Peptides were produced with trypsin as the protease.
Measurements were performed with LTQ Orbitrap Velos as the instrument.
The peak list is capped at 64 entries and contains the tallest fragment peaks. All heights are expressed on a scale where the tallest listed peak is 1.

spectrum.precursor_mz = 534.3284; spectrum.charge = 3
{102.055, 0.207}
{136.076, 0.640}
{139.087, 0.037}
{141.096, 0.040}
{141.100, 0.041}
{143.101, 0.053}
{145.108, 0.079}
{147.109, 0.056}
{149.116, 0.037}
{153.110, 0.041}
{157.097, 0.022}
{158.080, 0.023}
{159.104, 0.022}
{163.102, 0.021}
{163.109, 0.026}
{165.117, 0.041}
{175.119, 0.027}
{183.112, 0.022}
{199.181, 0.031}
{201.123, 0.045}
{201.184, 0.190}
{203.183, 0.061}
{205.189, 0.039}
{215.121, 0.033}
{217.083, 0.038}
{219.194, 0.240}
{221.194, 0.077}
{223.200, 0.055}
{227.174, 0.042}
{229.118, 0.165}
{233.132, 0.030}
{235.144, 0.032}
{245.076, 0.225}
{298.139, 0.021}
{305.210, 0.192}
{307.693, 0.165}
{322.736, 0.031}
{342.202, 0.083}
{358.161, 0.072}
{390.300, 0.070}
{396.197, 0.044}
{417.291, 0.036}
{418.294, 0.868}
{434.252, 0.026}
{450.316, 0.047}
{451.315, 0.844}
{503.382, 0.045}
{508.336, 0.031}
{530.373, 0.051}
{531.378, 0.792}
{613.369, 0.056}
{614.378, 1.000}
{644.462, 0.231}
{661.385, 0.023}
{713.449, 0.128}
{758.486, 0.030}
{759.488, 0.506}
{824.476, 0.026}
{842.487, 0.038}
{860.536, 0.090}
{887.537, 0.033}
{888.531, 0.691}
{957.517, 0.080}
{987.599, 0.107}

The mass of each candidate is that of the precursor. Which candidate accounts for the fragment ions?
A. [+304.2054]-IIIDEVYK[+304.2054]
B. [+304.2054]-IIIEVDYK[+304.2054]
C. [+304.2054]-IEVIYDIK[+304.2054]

Answer A: [+304.2054]-IIIDEVYK[+304.2054]. Matched b and y ions: 12 for A, 8 for B and 4 for C.

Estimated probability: 99%
Peak identities: 451.315 y1, 614.378 y2, 307.693 y2^2+, 713.449 y3, 842.487 y4, 957.517 y5, 418.294 b1, 531.378 b2, 644.462 b3, 759.488 b4, 888.531 b5, 987.599 b6, 824.476 y4-H2O, 390.300 a1, 503.382 a2, 860.536 a5, 199.181 int II-CO, 201.123 int ID-CO, 217.083 int DE-CO, 227.174 int II, 229.118 int ID, 245.076 int DE, 342.202 int IID, 358.161 int IDE, 102.055 imm E, 136.076 imm Y, 305.210 cleaved tag